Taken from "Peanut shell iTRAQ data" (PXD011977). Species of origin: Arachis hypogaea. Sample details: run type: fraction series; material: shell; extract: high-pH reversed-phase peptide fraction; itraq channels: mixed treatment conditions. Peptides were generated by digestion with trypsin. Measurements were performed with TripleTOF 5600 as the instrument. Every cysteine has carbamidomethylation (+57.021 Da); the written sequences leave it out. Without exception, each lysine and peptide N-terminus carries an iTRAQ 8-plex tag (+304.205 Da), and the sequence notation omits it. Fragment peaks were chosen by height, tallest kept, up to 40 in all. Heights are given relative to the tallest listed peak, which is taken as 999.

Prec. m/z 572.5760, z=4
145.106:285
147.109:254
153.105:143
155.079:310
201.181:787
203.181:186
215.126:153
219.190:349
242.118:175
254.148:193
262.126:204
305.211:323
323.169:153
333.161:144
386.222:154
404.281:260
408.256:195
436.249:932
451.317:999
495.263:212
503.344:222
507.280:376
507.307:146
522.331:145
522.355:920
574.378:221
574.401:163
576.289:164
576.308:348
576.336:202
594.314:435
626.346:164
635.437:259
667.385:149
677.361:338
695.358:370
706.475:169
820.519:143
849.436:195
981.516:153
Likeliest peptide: MASTPGVSATLFNALAK
Certainty: confident
Calculated mass: 2286.2867 Da | Error: -5.2 ppm | Matched intensity: 56% | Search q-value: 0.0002 | Residues the ladder does not order: P5-G6, V7-F12
Marked peaks:
145.106:285 "?"
147.109:254 "?"
153.105:143 "?"
155.079:310 "internal-PG"
201.181:787 "?"
203.181:186 "?"
215.126:153 "?"
219.190:349 "?"
242.118:175 "?"
254.148:193 "internal-PGV"
262.126:204 "?"
305.211:323 "cleaved tag"
323.169:153 "?"
333.161:144 "?"
386.222:154 "?"
404.281:260 "?"
408.256:195 "a1"
436.249:932 "b1"
451.317:999 "y1"
495.263:212 "?"
503.344:222 "?"
507.280:376 "b2"
507.307:146 "?"
522.331:145 "?"
522.355:920 "y2"
574.378:221 "?"
574.401:163 "?"
576.289:164 "?"
576.308:348 "b3-H2O"
576.336:202 "?"
594.314:435 "b3"
626.346:164 "?"
635.437:259 "y3"
667.385:149 "?"
677.361:338 "b4-H2O"
695.358:370 "b4"
706.475:169 "y4"
820.519:143 "y5"
849.436:195 "b6"
981.516:153 "?"